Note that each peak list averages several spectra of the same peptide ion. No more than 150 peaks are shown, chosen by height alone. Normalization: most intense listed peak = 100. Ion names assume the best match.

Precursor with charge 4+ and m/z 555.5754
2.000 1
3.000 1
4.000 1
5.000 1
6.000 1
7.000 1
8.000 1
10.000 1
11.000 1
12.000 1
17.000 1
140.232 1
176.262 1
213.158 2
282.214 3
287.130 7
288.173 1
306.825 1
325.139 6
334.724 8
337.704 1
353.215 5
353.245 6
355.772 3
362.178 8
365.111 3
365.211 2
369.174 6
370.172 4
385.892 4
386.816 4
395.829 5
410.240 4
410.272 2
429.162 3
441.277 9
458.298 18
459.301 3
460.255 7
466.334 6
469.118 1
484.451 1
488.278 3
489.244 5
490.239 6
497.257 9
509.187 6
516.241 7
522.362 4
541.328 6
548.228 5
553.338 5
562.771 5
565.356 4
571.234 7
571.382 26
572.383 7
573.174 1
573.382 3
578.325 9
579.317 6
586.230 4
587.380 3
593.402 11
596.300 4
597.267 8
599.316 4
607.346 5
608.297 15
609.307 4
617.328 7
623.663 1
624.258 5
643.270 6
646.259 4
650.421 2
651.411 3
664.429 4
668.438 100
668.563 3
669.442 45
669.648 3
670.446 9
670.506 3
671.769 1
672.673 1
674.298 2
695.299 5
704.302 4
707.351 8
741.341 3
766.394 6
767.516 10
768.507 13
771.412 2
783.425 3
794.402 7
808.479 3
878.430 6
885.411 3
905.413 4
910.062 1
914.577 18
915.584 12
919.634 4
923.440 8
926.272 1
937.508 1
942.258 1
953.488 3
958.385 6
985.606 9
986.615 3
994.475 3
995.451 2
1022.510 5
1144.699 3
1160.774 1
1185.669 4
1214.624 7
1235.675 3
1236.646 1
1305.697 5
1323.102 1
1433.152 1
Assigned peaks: y4 = 458.298, y5 +I = 571.382, y6 +P = 668.438, y6 2+ = 334.724, y7 +V = 767.516, y8 +F = 914.577, y9 +A = 985.606, y11 +AE = 1185.669, b2 +VL = 213.158, b5 +VPI = 522.362, b6 +A = 593.402, b7 +A = 664.429, b9 +GS = 808.479, b10 +E = 937.508, b14 = 1305.697, y4-NH3 = 441.277, y6-NH3 = 651.411, int AAGS = 287.130, int PIAA = 353.215, int PAEA = 369.174, int PIAAG = 410.240, int PAEAF = 516.241, y4 13C = 459.301, y5 13C = 572.383, y5 13C2 = 573.382, y6 13C = 669.442, y6 13C2 = 670.446, y8 13C = 915.584, y9 13C = 986.615
Candidate: VLVPIAAGSEPAEAFVPIAVLR [very strong]
Molecular formula: C104H171N25O28
Calculated mass: 2218.2725 Da
Backbone bonds with an ion: 13 of 21

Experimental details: Sample origin: Zea mays. Frag. method: CID.